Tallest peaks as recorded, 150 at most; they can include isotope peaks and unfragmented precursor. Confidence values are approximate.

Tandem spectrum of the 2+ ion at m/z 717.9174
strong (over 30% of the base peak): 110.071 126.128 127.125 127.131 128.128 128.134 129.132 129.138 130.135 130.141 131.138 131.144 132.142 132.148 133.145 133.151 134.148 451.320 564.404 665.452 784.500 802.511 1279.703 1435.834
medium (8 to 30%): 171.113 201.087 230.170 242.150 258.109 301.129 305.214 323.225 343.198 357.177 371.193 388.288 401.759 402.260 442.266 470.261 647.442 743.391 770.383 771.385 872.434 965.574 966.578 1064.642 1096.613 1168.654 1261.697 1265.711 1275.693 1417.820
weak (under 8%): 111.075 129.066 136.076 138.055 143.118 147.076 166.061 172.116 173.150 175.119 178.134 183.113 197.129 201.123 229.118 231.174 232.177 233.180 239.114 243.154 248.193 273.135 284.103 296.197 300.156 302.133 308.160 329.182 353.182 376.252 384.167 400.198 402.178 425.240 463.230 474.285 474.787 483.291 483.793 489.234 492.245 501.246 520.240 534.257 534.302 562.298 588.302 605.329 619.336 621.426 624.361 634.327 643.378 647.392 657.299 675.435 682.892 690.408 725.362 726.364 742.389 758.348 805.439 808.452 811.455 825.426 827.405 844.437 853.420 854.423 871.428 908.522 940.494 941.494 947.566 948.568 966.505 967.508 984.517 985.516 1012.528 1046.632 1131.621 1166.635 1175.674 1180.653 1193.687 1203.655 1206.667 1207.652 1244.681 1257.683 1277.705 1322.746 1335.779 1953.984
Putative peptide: LGAEVYHTLK[TMTpro]
Confidence in the match: 99%
Chemical formula: C60[13C]7H108N14[15N]2O18; Backbone bonds with an ion: 8 of 9; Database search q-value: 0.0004; Order not fixed by the main ion series: L1-G2
Labelled peaks: y3 at 665.452, tag reporter at 129.132, tag reporter at 128.134, tag reporter at 129.138, y4 at 802.511, tag reporter at 126.128, tag reporter at 131.138, tag reporter at 128.128, tag reporter at 132.148, tag reporter at 127.131, tag reporter at 127.125, y2 at 564.404, y1 at 451.320, tag reporter at 130.141, tag reporter at 131.144, tag reporter at 130.135, tag reporter at 132.142, y4-H2O at 784.500, tag reporter at 133.145, tag reporter at 134.148, tag reporter at 133.151, immonium H at 110.071, b4 at 371.193, y5 at 965.574, int. GAE at 258.109, int. YH at 301.129, int. GAEV at 357.177, a5 at 442.266, b3 at 242.150, a4 at 343.198, whole tag at 305.214, b2 at 171.113, b5 at 470.261, y6 at 1064.642, b7 at 770.383, y3-H2O at 647.442, int. AE at 201.087, int. HT at 239.114, a7 at 742.389, int. YHT at 402.178, int. GA at 129.066, int. AEV at 300.156, y5-H2O²⁺ isotope at 474.787, int. YH-CO at 273.135, immonium Y at 136.076, b8 at 871.428, b4-H2O at 353.182, int. VYH at 400.198, y5-H2O²⁺ at 474.285, b8-H2O at 853.420, y7 at 1193.687, int. YH isotope at 302.133, y6-H2O at 1046.632, int. EV at 229.118, y7-H2O at 1175.674, b3 isotope at 243.154, int. YHT-H2O at 384.167, y5-H2O at 947.566, b9 at 984.517, immonium H isotope at 111.075, y5²⁺ at 483.291, b9-H2O at 966.505, int. VYHT at 501.246, int. EV-CO at 201.123, b2 isotope at 172.116, a2 at 143.118

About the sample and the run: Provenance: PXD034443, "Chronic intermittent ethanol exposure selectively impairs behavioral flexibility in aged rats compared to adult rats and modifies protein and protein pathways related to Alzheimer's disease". organism=Rattus norvegicus. Recorded for this sample: material: hippocampus; time: young adult (8 weeks old at start); tmt mix: ethanol gavage and water gavage rats; fraction: 22. Proteolysis: trypsin. Acquisition was done on Q Exactive HF.